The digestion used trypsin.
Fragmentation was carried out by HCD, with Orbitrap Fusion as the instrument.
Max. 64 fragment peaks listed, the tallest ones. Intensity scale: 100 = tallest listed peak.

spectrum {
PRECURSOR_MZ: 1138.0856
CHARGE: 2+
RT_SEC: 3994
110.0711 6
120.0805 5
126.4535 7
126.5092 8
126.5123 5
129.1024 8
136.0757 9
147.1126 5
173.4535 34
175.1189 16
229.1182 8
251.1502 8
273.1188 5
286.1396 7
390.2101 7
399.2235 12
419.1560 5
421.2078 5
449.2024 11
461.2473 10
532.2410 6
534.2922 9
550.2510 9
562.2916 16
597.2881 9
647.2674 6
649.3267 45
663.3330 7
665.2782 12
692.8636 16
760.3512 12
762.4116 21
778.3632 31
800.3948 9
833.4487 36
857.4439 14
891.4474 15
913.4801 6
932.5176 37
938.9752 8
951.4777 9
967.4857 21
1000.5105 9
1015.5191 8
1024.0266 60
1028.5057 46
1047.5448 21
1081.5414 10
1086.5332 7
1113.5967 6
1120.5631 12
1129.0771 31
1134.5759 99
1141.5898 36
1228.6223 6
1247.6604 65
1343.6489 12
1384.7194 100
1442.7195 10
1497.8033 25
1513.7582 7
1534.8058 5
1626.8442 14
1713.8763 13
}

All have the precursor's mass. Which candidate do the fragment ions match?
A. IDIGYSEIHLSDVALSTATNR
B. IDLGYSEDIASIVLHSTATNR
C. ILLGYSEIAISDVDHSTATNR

IDIGYSEIHLSDVALSTATNR, listed as A.

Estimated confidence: high
Fragment assignments: imm(H) 110.07 | imm(Y) 136.08 | y1 175.12 | b2 229.12 | internal IH 251.15 | internal DIG 286.14 | y3 390.21 | b4 399.22 | internal IGYS 421.21 | internal DIGY 449.20 | y4 461.25 | a5 534.29 | b5 562.29 | b6 649.33 | y13 2+ 692.86 | b7-H2O 760.35 | y7 762.41 | b7 778.36 | y8 833.45 | b16 2+ 857.44 | b8 891.45 | y9 932.52 | y17 2+ 938.98 | y18 2+ 967.49 | a9 1000.51 | y19-NH3 2+ 1015.52 | y19 2+ 1024.03 | b9 1028.51 | y10 1047.54 | y20 2+ 1081.54 | a10 1113.60 | precursor-H2O 2+ 1129.08 | y11 1134.58 | b10 1141.59 | b11 1228.62 | y12 1247.66 | b12 1343.65 | y13 1384.72 | b13 1442.72 | y14 1497.80 | b14 1513.76 | b15 1626.84 | b16 1713.88